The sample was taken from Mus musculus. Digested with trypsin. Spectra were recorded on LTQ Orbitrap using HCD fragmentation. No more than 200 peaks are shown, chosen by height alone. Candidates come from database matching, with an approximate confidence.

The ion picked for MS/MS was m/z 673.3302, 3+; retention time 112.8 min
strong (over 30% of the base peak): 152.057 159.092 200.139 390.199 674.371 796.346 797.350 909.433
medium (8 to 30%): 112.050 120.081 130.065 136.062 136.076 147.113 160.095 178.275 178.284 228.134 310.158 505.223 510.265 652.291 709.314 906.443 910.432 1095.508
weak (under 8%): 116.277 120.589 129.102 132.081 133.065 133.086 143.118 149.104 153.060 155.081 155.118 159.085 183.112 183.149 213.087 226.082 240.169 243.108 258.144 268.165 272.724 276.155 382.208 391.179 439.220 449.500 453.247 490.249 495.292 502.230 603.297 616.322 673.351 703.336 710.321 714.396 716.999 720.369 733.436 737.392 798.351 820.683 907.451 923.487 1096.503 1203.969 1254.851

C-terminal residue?
K = lysine.

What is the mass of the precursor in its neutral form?
From (m/z − 1.00728) × 3 we get 2016.969 Da.

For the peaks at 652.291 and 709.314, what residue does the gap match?
That is a gap of 57.023, so it matches glycine (G) (residue mass 57.021).

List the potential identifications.
* NLGPINQWWLSGFDGGEK [99%]

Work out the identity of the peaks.
120.081 is imm. F, 129.102 is y1-H2O, 147.113 is y1, 155.081 is GP internal, 159.092 is imm. W, 160.095 is imm. W iso1, 200.139 is a2, 228.134 is b2, 243.108 is NQ internal, 258.144 is y2-H2O, 268.165 is LGP internal, 276.155 is y2, 382.208 is b4, 390.199 is y4, 453.247 is PINQ internal, 495.292 is b5, 505.223 is y5, 652.291 is y6, 709.314 is y7, 710.321 is y7 iso1, 720.369 is b7-NH3, 737.392 is b7, 796.346 is y8, 797.350 is y8 iso1, 798.351 is y8 iso2, 906.443 is b8-NH3, 907.451 is b8-NH3 iso1, 909.433 is y9, 910.432 is y9 iso1, 1095.508 is y10, 1096.503 is y10 iso1

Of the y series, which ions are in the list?
y1, y2, y4, y5, y6, y7, y8, y9 and y10.